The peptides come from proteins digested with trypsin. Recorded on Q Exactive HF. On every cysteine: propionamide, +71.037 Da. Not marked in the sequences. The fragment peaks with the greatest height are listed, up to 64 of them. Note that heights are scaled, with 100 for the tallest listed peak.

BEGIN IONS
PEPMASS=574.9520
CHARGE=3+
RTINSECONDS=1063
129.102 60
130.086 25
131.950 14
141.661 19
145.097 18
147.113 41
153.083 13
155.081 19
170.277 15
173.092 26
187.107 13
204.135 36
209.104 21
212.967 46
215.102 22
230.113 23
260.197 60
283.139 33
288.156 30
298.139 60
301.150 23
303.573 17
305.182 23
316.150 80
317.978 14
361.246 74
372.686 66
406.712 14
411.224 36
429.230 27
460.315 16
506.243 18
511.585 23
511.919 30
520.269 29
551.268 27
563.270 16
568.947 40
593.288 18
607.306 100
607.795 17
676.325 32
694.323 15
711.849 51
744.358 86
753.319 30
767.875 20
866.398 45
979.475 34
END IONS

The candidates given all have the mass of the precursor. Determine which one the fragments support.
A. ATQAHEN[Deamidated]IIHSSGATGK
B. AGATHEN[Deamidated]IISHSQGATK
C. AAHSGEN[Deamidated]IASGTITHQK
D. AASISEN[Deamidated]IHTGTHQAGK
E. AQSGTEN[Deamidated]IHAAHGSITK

The answer is ATQAHEN[Deamidated]IIHSSGATGK, option A.

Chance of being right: 0.95
Labelled peaks: 147.11 is y1, 204.14 is y2, 305.18 is y3, 520.27 is y6, 607.31 is y7, 744.36 is y8, 372.69 is y8++, 429.23 is y9++, 607.80 is y12++, 676.33 is y13++, 711.85 is y14++, 551.27 is y16+++, 173.09 is b2, 301.15 is b3, 753.32 is b7, 866.40 is b8, 979.48 is b9, 129.10 is y1-H2O, 130.09 is y1-NH3, 187.11 is y2-NH3, 288.16 is y3-NH3, 155.08 is b2-H2O, 283.14 is b3-H2O, 593.29 is b11-H2O++, 145.10 is a2, 568.95 is precursor-H2O+++, 209.10 is int. AH, 230.11 is int. TQ